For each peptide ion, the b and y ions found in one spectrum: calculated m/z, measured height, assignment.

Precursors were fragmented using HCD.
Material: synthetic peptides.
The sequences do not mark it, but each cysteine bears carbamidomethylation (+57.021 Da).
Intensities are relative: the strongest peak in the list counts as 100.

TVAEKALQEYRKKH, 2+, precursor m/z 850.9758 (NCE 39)
156.077 / 86.0 "y1", 201.123 / 100.0 "b2", 272.160 / 44.0 "b3", 284.172 / 5.0 "y2", 401.203 / 9.0 "b4", 412.267 / 7.0 "y3", 568.368 / 6.0 "y4", 600.335 / 20.0 "b6"
650.878 / 4.0 "y10++", 713.419 / 3.0 "b7", 731.431 / 31.0 "y5", 750.918 / 5.0 "y12++", 860.474 / 17.0 "y6", 970.520 / 4.0 "b9", 988.532 / 30.0 "y7", 1101.616 / 40.0 "y8"
1172.653 / 59.0 "y9", 1300.748 / 17.0 "y10", 1429.791 / 8.0 "y11", 1500.828 / 16.0 "y12", 1545.875 / 3.0 "b13"

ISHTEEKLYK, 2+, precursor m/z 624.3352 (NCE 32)
147.113 / 47.9 "y1", 201.123 / 10.4 "b2", 310.176 / 37.5 "y2", 338.182 / 22.9 "b3", 423.260 / 10.4 "y3", 439.230 / 8.3 "b4", 524.277 / 100.0 "y8++", 551.355 / 10.4 "y4"
567.793 / 68.8 "y9++", 680.398 / 8.3 "y5", 697.315 / 10.4 "b6", 809.440 / 20.8 "y6", 825.410 / 14.6 "b7", 910.488 / 68.8 "y7", 938.494 / 20.8 "b8", 1101.557 / 14.6 "b9"
1134.579 / 12.5 "y9"

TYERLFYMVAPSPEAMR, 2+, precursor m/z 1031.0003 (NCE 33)
175.119 / 100.0 "y1", 265.118 / 15.0 "b2", 377.197 / 82.0 "y3", 550.262 / 49.0 "b4", 603.292 / 11.0 "y5", 787.377 / 54.0 "y7", 834.423 / 60.0 "y14++", 858.414 / 61.0 "y8"
898.945 / 10.0 "y15++", 957.482 / 49.0 "y9", 1088.523 / 48.0 "y10", 1203.587 / 29.0 "b9", 1251.586 / 37.0 "y11", 1274.624 / 46.0 "b10", 1511.739 / 25.0 "y13"

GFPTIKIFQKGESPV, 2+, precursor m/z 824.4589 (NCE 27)
205.097 / 3.0 "b2", 215.139 / 54.0 "y2", 302.171 / 15.0 "y3", 403.198 / 7.0 "b4", 516.282 / 11.0 "b5", 566.822 / 2.0 "y10++", 616.330 / 12.0 "y6", 623.364 / 5.0 "y11++"
644.377 / 2.0 "b6", 673.888 / 8.0 "y12++", 717.393 / 20.0 "b13++", 722.414 / 100.0 "y13++", 744.389 / 5.0 "y7", 757.461 / 13.0 "b7", 765.919 / 3.0 "b14++", 795.948 / 2.0 "y14++"
891.457 / 18.0 "y8", 904.529 / 4.0 "b8", 1004.541 / 17.0 "y9", 1032.588 / 6.0 "b9", 1132.636 / 24.0 "y10", 1160.683 / 7.0 "b10", 1245.720 / 4.0 "y11", 1346.768 / 12.0 "y12"
1433.779 / 15.0 "b13", 1443.821 / 3.0 "y13"

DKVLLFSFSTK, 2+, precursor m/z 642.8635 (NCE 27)
147.113 / 5.0 "y1", 244.129 / 39.0 "b2", 248.160 / 4.0 "y2", 335.193 / 10.0 "y3", 343.198 / 40.0 "b3", 456.282 / 19.0 "b4", 482.261 / 9.0 "y4", 569.293 / 15.0 "y5"
569.366 / 12.0 "b5", 585.350 / 22.0 "y10++", 716.361 / 47.0 "y6", 803.466 / 3.0 "b7", 829.445 / 54.0 "y7", 942.529 / 100.0 "y8", 950.535 / 3.0 "b8", 1037.567 / 1.0 "b9"
1041.598 / 70.0 "y9", 1138.614 / 2.0 "b10"

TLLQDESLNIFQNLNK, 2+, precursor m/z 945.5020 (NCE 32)
147.113 / 6.0 "y1", 215.139 / 100.0 "b2", 261.156 / 29.0 "y2", 328.223 / 17.0 "b3", 374.240 / 12.0 "y3", 456.282 / 5.0 "b4", 488.283 / 33.0 "y4", 571.309 / 4.0 "b5"
616.341 / 26.0 "y5", 763.410 / 61.0 "y6", 787.383 / 2.0 "b7", 876.494 / 17.0 "y7", 990.537 / 27.0 "y8", 1014.510 / 2.0 "b9", 1103.621 / 16.0 "y9", 1127.594 / 4.0 "b10"
1190.653 / 23.0 "y10", 1319.695 / 13.0 "y11", 1434.722 / 30.0 "y12", 1562.781 / 8.0 "y13", 1675.865 / 3.0 "y14"

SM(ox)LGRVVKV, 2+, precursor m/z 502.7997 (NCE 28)
118.086 / 18.0 "y1", 235.075 / 44.0 "b2", 246.181 / 49.0 "y2", 330.679 / 8.0 "b6++", 345.250 / 4.0 "y3", 348.159 / 7.0 "b3", 385.766 / 6.0 "y7++", 444.260 / 12.0 "b8++"
459.284 / 6.0 "y8++", 561.281 / 7.0 "b5", 657.441 / 34.0 "y6", 660.350 / 22.0 "b6", 759.418 / 100.0 "b7", 770.525 / 58.0 "y7", 887.513 / 11.0 "b8"

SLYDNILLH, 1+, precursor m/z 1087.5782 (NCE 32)
156.077 / 100.0 "y1", 201.123 / 17.0 "b2", 269.161 / 52.0 "y2", 364.187 / 12.0 "b3", 382.245 / 42.0 "y3", 479.214 / 25.0 "b4", 495.329 / 9.0 "y4", 593.257 / 43.0 "b5"
609.372 / 8.0 "y5", 706.341 / 75.0 "b6", 724.399 / 5.0 "y6", 819.425 / 16.0 "b7", 887.462 / 7.0 "y7", 932.509 / 5.0 "b8"

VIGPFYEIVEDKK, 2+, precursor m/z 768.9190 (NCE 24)
147.113 / 3.0 "y1", 213.160 / 11.0 "b2", 270.181 / 4.0 "b3", 275.208 / 8.0 "y2", 390.235 / 3.0 "y3", 514.302 / 1.0 "b5", 519.277 / 4.0 "y4", 585.806 / 1.0 "y9++"
618.346 / 5.0 "y5", 634.332 / 23.0 "y10++", 662.843 / 100.0 "y11++", 677.366 / 2.0 "b6", 719.385 / 14.0 "y12++", 731.430 / 4.0 "y6", 806.408 / 3.0 "b7", 860.472 / 6.0 "y7"
919.492 / 2.0 "b8", 1018.561 / 1.0 "b9", 1023.536 / 7.0 "y8", 1170.604 / 2.0 "y9", 1262.630 / 2.0 "b11", 1267.657 / 5.0 "y10", 1324.678 / 26.0 "y11"